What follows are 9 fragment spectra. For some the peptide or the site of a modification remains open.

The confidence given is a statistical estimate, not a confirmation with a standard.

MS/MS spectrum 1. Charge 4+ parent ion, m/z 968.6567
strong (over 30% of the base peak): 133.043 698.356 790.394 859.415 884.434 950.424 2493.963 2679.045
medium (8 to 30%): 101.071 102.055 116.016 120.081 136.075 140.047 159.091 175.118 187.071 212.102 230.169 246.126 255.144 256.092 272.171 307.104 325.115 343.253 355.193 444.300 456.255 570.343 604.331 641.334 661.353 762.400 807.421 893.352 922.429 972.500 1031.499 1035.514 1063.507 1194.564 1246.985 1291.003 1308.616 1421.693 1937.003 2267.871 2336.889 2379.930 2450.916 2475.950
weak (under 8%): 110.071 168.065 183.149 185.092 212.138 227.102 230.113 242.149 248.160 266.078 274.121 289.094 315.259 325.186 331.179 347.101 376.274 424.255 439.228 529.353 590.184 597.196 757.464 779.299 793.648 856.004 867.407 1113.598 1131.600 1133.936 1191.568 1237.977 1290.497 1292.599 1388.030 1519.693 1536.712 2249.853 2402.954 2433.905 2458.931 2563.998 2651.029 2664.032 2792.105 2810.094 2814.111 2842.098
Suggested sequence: [TMT6plex]-LTC[Carbamidomethyl]GEC[Carbamidomethyl]IQTSPEC[Carbamidomethyl]GWC[Carbamidomethyl]EDLNYFWGGQPSPR plus a calcium ion in place of two protons (+37.947 Da), site not determined
Estimated confidence: strong, 90%
Close rivals: none close
Identified fragments:
mz,ion
175.12,y1
272.17,y2
456.26,y4
641.33,y6
698.36,y7
884.43,y8
1031.50,y9
1194.56,y10
1308.62,y11
1421.69,y12
1536.71,y13
1133.94,y18(2+)
1246.99,y20(2+)
1290.50,y21(2+)
343.25,b1
444.30,b2
604.33,b3
661.35,b4
790.39,b5
950.42,b6
1063.51,b7
1191.57,b8
2450.92,b18
2564.00,b19
255.14,y2-NH3
439.23,y4-NH3
867.41,y8-NH3
1519.69,y13-NH3
2249.85,y18-NH3
2475.95,y20-NH3
1237.98,y20-H2O(2+)
2664.03,y22-NH3
2433.91,b18-NH3
315.26,a1
762.40,a5
922.43,a6
1035.51,a7
185.09,internal SP
187.07,internal GE
212.10,internal QT-H2O
227.10,internal PE
230.11,internal QT
242.15,internal IQ
246.13,internal C[Carbamidomethyl]I-CO
274.12,internal C[Carbamidomethyl]I
347.10,internal C[Carbamidomethyl]GE
101.07,Q immonium
102.06,E immonium
120.08,F immonium
133.04,C(cam) immonium
136.08,Y immonium
159.09,W immonium
230.17,tag ion
1291.00,y21(2+) 13C

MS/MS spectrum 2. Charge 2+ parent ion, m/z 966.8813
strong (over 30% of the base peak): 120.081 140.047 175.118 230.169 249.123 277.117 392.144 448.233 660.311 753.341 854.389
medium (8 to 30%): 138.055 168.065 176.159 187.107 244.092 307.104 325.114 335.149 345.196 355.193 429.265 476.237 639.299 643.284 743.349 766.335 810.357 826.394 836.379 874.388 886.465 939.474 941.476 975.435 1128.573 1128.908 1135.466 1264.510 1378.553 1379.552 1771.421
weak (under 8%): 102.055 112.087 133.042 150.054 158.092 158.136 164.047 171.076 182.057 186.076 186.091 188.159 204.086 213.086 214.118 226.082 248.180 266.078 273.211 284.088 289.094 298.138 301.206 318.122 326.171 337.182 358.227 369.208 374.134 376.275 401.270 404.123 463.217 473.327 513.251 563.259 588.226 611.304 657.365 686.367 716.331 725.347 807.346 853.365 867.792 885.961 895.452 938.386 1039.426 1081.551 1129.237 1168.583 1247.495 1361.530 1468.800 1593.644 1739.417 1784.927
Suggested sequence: FEDVNEC[Carbamidomethyl]TMM[Oxidation]PDLC[Carbamidomethyl]R
Estimated confidence: strong, 95%
Close rivals: none close
Identified fragments:
mz,ion
175.12,y1
335.15,y2
448.23,y3
563.26,y4
660.31,y5
807.35,y6
938.39,y7
1039.43,y8
277.12,b2
392.14,b3
158.09,y1-NH3
318.12,y2-NH3
643.28,y5-NH3
743.35,y6-CH4SO
874.39,y7-CH4SO
975.44,y8-CH4SO
1135.47,y9-CH4SO
1264.51,y10-CH4SO
1378.55,y11-CH4SO
374.13,b3-H2O
588.23,b5-NH3
249.12,a2
326.17,internal PDL
404.12,internal NEC[Carbamidomethyl]
102.06,E immonium
112.09,R-NH3 immonium
120.08,F immonium
133.04,C(cam) immonium

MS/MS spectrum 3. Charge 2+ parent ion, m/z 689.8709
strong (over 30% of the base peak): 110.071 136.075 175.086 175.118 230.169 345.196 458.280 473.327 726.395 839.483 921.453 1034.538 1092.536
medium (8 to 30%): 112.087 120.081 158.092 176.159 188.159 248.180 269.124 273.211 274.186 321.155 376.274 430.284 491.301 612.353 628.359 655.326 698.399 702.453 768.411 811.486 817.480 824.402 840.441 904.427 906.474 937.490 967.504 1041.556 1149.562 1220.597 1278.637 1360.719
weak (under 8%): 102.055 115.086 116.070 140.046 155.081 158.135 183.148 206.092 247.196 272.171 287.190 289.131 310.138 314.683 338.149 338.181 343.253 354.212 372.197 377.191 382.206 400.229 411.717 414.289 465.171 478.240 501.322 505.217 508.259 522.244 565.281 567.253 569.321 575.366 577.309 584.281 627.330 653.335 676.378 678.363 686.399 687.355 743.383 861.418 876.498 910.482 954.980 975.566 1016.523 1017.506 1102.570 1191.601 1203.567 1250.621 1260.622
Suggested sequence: [TMT6plex]-DLPGNLW[Oxidation]YR
Estimated confidence: strong, 90%
Close rivals: none close
Identified fragments:
mz,ion
175.12,y1
338.18,y2
653.34,y4
824.40,y6
921.45,y7
1034.54,y8
345.20,b1
458.28,b2
612.35,b4
726.40,b5
839.48,b6
1041.56,b7
158.09,y1-NH3
321.16,y2-NH3
522.24,y3-H2O
904.43,y7-NH3
1017.51,y8-NH3
430.28,a2
698.40,a5
811.49,a6
155.08,internal PG
269.12,internal PGN
382.21,internal LPGN
584.28,internal PGNLW[Oxidation]
112.09,R-NH3 immonium
136.08,Y immonium
230.17,tag ion

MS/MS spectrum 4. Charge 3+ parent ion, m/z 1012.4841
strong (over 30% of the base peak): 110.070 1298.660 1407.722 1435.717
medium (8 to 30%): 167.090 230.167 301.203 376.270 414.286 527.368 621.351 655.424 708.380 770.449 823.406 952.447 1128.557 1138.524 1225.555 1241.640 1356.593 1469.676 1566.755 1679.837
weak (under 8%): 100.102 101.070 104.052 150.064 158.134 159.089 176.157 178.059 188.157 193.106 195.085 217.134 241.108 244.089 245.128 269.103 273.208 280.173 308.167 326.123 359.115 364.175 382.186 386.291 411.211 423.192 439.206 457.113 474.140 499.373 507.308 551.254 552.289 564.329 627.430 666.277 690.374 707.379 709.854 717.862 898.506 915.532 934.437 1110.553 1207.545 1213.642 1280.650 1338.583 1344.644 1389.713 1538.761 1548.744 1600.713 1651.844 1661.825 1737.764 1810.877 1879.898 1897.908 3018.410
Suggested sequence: [TMT6plex]-ALLQDQDDLGHMLMSWEDSGGMK[TMT6plex]
Estimated confidence: strong, 90%
Close rivals: none close
Identified fragments:
mz,ion
376.27,y1
507.31,y2
564.33,y3
621.35,y4
708.38,y5
823.41,y6
952.45,y7
1138.52,y8
1225.56,y9
1356.59,y10
1469.68,y11
1600.71,y12
1737.76,y13
301.20,b1
414.29,b2
527.37,b3
655.42,b4
770.45,b5
898.51,b6
1128.56,b8
1241.64,b9
1298.66,b10
1435.72,b11
1566.76,b12
1679.84,b13
1810.88,b14
1897.91,b15
690.37,y5-H2O
934.44,y7-H2O
1207.55,y9-H2O
1338.58,y10-H2O
1110.55,b8-H2O
1280.65,b10-H2O
709.85,b11-NH3(2+)
1548.74,b12-H2O
1661.83,b13-H2O
1879.90,b15-H2O
273.21,a1
386.29,a2
499.37,a3
627.43,a4
1213.64,a9
1407.72,a11
1538.76,a12
1651.84,a13
167.09,internal GH-CO
195.09,internal GH
217.13,internal ML-CO
241.11,internal HM-CO
244.09,internal QD
245.13,internal ML
269.10,internal HM
308.17,internal LGH
326.12,internal GHM
359.12,internal DQD
382.19,internal HML
423.19,internal DLGH
439.21,internal LGHM
474.14,internal DQDD
101.07,Q immonium
104.05,M immonium
110.07,H immonium
159.09,W immonium
230.17,tag ion

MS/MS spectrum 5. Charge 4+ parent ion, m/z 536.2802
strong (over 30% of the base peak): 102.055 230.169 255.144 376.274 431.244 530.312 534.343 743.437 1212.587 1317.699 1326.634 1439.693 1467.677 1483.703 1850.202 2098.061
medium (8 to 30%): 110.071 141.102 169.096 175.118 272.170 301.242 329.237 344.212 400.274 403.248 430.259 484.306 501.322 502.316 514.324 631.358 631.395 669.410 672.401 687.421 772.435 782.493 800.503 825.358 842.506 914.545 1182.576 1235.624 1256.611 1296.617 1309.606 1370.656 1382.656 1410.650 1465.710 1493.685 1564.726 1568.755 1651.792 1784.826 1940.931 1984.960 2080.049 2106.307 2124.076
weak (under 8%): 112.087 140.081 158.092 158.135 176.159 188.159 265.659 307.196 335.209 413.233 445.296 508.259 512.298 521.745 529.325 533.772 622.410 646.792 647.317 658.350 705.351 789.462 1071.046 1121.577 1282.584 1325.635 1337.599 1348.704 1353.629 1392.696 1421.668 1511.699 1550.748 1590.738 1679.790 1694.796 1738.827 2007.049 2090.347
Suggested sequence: no confident match

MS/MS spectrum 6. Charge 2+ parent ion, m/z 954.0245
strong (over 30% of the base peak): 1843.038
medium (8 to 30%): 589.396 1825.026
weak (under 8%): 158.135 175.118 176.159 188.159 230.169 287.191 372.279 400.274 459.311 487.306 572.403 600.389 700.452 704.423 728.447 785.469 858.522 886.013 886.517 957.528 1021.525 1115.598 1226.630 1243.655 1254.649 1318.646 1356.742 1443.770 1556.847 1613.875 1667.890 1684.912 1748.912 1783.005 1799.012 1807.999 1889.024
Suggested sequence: [TMT6plex]-GLSIQGTP[Oxidation]GM[Oxidation]DGK[TMT6plex]R
Estimated confidence: moderate, 75%
Close rivals: none close
Identified fragments:
mz,ion
175.12,y1
589.40,y3
704.42,y4
1021.53,y7
287.19,b1
400.27,b2
487.31,b3
600.39,b4
728.45,b5
785.47,b6
886.52,b7
1318.65,b11
957.53,y7-CH4SO
1115.60,y9-CH4SO
1243.66,y10-CH4SO
1356.74,y11-CH4SO
1443.77,y12-CH4SO
1556.85,y13-CH4SO
1254.65,b11-CH4SO
372.28,a2
459.31,a3
700.45,a5
858.52,a7
230.17,tag ion

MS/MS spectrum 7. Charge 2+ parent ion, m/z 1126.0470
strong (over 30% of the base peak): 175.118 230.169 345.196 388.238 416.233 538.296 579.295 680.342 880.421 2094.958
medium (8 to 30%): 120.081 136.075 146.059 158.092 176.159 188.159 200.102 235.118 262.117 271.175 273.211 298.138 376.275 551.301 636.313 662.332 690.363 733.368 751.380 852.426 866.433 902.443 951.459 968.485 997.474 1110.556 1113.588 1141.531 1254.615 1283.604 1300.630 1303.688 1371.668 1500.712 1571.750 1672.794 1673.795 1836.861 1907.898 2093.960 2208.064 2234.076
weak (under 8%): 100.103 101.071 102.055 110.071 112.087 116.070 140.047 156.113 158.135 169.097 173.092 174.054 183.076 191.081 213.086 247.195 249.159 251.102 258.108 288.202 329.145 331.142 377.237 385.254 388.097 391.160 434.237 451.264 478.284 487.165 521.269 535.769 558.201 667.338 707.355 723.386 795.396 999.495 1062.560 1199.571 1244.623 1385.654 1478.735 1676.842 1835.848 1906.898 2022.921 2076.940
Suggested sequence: [TMT6plex]-DAYTAEAW[Trp->Kynurenin]IMAQESYLR
Estimated confidence: strong, 90%
Close rivals: none close
Identified fragments:
mz,ion
175.12,y1
288.20,y2
451.26,y3
538.30,y4
667.34,y5
795.40,y6
866.43,y7
997.47,y8
1110.56,y9
1300.63,y10
1371.67,y11
1500.71,y12
1571.75,y13
1672.79,y14
1835.85,y15
1906.90,y16
345.20,b1
416.23,b2
579.30,b3
680.34,b4
751.38,b5
880.42,b6
951.46,b7
1141.53,b8
1254.62,b9
1385.65,b10
158.09,y1-NH3
271.18,y2-NH3
434.24,y3-NH3
521.27,y4-NH3
1283.60,y10-NH3
662.33,b4-H2O
733.37,b5-H2O
388.24,a2
551.30,a3
723.39,a5
852.43,a6
173.09,internal TA
200.10,internal AQ
251.10,internal SY
258.11,internal QE
262.12,internal AW[Trp->Kynurenin]
329.15,internal AQE
331.14,internal MAQ
391.16,internal EAW[Trp->Kynurenin]
101.07,Q immonium
102.06,E immonium
112.09,R-NH3 immonium
136.08,Y immonium
230.17,tag ion

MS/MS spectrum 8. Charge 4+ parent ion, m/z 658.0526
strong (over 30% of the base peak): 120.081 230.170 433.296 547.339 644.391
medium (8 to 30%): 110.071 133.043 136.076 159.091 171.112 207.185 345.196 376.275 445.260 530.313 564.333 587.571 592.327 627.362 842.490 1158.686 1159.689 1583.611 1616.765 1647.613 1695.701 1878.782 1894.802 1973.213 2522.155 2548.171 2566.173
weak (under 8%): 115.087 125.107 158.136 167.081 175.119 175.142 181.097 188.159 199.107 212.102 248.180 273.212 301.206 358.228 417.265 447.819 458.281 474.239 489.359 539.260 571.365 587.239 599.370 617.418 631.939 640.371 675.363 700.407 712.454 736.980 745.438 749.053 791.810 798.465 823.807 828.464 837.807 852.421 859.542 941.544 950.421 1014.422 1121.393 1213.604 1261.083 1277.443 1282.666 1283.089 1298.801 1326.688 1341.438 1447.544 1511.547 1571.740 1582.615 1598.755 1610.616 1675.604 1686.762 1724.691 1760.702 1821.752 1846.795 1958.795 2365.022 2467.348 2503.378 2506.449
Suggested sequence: [TMT6plex]-AGSFM[Oxidation]C[Carbamidomethyl]DC[Carbamidomethyl]EIGYLPTPNGK[TMT6plex] with a potassium ion in place of a proton (+37.956 Da) (unlocalised)
Estimated confidence: strong, 90%
Close rivals: none close
Identified fragments:
mz,ion
376.28,y1
433.30,y2
547.34,y3
644.39,y4
745.44,y5
842.49,y6
301.21,b1
358.23,b2
445.26,b3
592.33,b4
1014.42,b7
1341.44,b9
1511.55,b11
530.31,y3-NH3
627.36,y4-NH3
1598.76,y12-NH3
675.36,b5-CH4SO
950.42,b7-CH4SO
1277.44,b9-CH4SO
1447.54,b11-CH4SO
1610.62,b12-CH4SO
273.21,a1
417.27,a3
564.33,a4
120.08,F immonium
133.04,C(cam) immonium
136.08,Y immonium
230.17,tag ion

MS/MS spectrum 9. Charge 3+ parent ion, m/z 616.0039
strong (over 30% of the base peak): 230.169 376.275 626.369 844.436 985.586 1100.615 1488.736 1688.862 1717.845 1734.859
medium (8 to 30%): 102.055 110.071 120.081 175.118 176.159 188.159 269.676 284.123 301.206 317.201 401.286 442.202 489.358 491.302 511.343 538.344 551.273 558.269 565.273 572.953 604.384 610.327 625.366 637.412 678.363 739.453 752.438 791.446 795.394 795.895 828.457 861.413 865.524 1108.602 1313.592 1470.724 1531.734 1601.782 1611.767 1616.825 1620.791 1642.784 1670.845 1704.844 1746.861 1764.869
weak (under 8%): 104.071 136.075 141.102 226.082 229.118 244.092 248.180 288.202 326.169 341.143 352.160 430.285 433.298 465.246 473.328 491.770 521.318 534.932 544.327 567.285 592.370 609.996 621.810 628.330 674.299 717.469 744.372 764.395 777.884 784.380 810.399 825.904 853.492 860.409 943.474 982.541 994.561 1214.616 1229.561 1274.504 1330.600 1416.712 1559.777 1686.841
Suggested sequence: none found

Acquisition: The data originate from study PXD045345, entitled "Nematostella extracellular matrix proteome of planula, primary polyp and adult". The sample was prepared from Nematostella vectensis. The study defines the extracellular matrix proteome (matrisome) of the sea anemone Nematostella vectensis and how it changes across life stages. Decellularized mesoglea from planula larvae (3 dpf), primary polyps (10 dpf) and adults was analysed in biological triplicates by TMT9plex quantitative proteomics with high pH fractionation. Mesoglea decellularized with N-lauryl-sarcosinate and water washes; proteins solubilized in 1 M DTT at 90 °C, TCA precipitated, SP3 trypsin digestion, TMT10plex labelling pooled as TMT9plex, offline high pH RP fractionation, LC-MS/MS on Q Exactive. Peptides were produced with trypsin as the protease. Which instrument? Q Exactive.